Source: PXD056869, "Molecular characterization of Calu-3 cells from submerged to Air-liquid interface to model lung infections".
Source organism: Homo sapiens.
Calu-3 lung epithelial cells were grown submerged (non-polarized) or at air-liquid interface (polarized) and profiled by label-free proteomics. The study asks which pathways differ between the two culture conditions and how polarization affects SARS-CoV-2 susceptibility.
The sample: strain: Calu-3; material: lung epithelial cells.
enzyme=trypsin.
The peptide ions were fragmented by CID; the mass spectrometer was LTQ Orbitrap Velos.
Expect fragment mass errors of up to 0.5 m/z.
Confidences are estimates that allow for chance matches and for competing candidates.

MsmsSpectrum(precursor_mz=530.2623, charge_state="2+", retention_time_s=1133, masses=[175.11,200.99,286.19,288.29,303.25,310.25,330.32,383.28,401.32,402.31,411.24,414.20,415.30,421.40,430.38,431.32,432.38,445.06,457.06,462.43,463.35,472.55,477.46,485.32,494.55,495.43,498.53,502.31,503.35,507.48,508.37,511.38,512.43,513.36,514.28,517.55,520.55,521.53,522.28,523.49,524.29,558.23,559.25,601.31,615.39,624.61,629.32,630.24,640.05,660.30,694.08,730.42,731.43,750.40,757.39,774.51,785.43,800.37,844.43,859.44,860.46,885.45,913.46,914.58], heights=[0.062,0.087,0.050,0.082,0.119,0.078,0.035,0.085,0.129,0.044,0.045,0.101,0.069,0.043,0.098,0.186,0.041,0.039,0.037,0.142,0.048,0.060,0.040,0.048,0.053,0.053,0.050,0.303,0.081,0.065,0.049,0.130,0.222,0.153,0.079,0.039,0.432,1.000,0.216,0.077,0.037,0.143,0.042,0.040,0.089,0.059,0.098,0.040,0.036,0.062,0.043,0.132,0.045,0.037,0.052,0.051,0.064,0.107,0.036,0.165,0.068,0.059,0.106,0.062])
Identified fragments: 521.53 [prec-H2O^2], 502.31 [y4], 431.32 [y3], 859.44 [y7], 558.23 [b5], 730.42 [y6], 303.25 [y2], 414.20 [y3-NH3], 629.32 [b6], 430.38 [y7^2], 615.39 [y5], 200.99 [b2], 503.35 [y4 iso1], 860.46 [y7 iso1], 175.11 [y1], 885.45 [b8], 757.39 [b7], 286.19 [y2-NH3], 485.32 [y4-NH3], 731.43 [y6 iso1], 559.25 [b5 iso1], 432.38 [y3 iso1], 630.24 [b6 iso1], 601.31 [a6]
ID: AEEDLAQQR
Assignment confidence: very strong, 99%
Modifications: none; Elemental formula: C42H70N14O18; Monoisotopic mass: 1058.4993 Da; Explained intensity: 49%; Bond coverage: 7 of 8; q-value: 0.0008; Organism: Homo sapiens; Observed mass: 1058.510 Da; Specificity: one end was not made by the enzyme